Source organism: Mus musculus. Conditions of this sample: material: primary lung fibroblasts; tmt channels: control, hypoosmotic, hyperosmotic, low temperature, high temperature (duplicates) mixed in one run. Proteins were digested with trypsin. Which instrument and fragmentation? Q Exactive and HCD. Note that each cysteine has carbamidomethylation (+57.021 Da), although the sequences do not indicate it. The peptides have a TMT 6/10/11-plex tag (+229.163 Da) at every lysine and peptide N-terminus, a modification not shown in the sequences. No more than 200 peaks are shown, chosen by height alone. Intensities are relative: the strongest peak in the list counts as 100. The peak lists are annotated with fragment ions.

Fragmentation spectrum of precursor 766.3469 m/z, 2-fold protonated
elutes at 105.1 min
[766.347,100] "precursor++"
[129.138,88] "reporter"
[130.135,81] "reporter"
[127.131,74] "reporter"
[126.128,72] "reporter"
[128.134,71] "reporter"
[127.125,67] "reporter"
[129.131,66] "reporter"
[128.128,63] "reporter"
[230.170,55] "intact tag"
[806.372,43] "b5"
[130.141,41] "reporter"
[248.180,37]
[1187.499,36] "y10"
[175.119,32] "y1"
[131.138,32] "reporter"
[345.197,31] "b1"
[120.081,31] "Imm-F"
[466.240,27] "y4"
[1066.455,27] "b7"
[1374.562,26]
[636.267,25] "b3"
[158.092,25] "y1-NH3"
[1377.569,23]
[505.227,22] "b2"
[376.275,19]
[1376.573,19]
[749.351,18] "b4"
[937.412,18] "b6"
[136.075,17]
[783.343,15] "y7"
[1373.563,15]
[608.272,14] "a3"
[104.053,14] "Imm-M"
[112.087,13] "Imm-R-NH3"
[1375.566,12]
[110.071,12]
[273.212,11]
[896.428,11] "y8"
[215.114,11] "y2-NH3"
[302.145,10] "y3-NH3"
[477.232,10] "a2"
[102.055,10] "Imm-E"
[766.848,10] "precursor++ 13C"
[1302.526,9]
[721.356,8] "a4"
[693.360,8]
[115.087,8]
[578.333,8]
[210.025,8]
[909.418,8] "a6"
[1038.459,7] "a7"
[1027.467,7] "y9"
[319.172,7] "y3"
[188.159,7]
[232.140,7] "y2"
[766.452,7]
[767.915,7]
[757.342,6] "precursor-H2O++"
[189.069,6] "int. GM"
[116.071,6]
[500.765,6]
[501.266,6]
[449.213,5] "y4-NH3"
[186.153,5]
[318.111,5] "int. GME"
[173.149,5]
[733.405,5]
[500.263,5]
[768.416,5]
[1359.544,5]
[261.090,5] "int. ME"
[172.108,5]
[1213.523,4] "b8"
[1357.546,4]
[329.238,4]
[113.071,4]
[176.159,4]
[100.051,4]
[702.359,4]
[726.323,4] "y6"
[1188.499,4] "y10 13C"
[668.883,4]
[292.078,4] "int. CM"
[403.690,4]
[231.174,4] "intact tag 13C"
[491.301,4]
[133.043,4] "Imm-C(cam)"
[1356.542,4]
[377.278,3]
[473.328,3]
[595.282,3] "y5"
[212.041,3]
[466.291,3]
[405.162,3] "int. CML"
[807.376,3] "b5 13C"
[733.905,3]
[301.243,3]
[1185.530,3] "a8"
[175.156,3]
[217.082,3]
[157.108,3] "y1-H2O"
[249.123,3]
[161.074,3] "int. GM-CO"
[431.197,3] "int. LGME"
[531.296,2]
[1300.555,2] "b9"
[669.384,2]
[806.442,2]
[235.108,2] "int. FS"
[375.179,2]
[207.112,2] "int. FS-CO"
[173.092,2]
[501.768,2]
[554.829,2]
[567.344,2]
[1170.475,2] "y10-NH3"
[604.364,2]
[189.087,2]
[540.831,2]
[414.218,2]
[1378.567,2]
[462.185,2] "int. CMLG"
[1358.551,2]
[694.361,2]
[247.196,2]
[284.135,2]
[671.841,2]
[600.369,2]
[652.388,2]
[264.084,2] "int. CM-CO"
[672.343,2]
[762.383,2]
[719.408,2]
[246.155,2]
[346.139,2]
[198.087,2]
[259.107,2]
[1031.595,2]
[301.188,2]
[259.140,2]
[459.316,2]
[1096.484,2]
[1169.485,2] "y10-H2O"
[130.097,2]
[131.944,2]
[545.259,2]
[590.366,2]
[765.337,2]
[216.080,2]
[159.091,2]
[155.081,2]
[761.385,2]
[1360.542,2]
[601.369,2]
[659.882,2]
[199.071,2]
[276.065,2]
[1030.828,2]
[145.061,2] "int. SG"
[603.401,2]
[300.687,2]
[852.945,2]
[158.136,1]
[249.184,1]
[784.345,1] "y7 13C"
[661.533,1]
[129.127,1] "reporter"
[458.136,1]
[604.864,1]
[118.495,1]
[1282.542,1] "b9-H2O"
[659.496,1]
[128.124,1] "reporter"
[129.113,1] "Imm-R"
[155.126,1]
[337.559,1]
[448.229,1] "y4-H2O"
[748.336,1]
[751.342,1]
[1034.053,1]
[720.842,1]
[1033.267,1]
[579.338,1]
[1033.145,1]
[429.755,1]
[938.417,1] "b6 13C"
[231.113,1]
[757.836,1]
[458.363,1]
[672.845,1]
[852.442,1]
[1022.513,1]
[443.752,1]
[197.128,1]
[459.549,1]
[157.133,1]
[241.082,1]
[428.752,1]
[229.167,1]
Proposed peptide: DCMLGMEFSGR
Probability correct: 99%
Precursor error: -2.6 ppm | Share of listed intensity explained: 74% | Cleavages seen: 10 of 10 | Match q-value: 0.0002 | Protein match: Fatty acid synthase (Fasn, P19096) | Position in protein: 1589-1599 | Organism: Mus musculus